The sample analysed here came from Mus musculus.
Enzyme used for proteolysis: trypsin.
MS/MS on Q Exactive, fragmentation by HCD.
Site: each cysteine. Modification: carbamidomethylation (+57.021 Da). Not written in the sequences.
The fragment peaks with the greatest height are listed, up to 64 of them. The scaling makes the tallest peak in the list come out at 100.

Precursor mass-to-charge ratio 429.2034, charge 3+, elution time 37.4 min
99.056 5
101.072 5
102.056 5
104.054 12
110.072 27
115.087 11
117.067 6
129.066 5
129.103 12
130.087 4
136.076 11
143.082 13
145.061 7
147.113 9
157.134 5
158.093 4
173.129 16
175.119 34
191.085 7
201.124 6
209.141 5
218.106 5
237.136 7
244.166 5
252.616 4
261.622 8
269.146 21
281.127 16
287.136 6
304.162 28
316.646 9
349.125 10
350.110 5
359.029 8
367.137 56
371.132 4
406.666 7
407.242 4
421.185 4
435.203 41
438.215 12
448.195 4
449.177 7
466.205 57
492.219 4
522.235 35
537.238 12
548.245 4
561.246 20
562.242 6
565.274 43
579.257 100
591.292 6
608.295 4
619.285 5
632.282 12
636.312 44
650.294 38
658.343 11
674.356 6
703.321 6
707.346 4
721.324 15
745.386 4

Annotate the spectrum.
internal-AG-CO 101.07, immonium E 102.06, immonium M 104.05, immonium H 110.07, internal-AA-CO 115.09, internal-GS-CO 117.07, internal-AG 129.07, internal-AA 143.08, internal-GS 145.06, y1-NH3+ 158.09, y1+ 175.12, internal-HV-CO 209.14, y3++ 218.11, internal-HV 237.14, y4-H2O++ 252.62, y4++ 261.62, y5-H2O++ 281.13, y2-NH3+ 287.14, y2+ 304.16, y6-H2O++ 316.65, b3-H2O+ 349.13, b3-NH3+ 350.11, b3+ 367.14, internal-HVVA 407.24, y3+ 435.20, b4-H2O+ 448.20, b4-NH3+ 449.18, b4+ 466.21, y4+ 522.24, b5-NH3+ 548.25, y5-H2O+ 561.25, b5+ 565.27, y5+ 579.26, b6-NH3+ 619.29, y6-H2O+ 632.28, b6+ 636.31, y6+ 650.29, y7-H2O+ 703.32, b7+ 707.35, y7+ 721.32

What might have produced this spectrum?
* DNHVVAAGSMER (very high)

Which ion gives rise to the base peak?
m/z 579.257 corresponds to y5+, i.e. the last 5 residues (GSMER), charge 1+.

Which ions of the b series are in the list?
b3, b4, b5, b6 and b7.

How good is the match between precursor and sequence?
Taking 429.2033 as the calculated m/z, the error equals +0.2 ppm.